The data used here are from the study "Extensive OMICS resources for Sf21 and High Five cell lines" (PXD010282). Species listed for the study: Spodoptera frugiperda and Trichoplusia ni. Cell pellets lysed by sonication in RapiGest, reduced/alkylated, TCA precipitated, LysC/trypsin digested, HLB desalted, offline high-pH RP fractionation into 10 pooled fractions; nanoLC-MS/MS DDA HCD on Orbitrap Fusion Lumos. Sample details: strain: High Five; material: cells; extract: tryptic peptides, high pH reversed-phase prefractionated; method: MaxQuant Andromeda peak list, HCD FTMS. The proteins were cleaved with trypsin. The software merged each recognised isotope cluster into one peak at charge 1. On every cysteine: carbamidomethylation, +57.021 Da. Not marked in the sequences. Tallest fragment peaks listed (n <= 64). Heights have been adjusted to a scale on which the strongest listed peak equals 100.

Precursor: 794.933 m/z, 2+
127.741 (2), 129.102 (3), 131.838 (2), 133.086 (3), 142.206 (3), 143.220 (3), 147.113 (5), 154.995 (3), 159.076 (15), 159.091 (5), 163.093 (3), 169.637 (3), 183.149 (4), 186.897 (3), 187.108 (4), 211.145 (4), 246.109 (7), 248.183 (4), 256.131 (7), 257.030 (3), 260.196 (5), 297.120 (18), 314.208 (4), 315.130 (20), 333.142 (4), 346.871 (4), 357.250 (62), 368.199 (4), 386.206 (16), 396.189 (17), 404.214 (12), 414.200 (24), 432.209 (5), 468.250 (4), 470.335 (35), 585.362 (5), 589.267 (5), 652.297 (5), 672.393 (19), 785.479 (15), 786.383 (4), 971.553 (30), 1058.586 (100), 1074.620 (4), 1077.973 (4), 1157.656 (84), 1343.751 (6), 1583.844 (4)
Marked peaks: 129.102: y1-H2O, 147.113: y1, 159.076: b2, 159.091: imm W, 183.149: int(IP-CO), 187.108: int(SV), 211.145: int(IP), 246.109: b3, 260.196: y2, 315.130: b4-H2O, 333.142: b4, 357.250: y3, 404.214: a5, 414.200: b5-H2O, 432.209: b5, 470.335: y4, 585.362: y5, 672.393: y6, 785.479: y7, 786.383: b8-H2O, 971.553: y8, 1058.586: y9, 1157.656: y10, 1343.751: y12
Top hit: TGSSVVSWLSDIPLK (50%); alternatively TGSSVVSWLSDLPLK (50%)
Observed mass: 1587.851 Da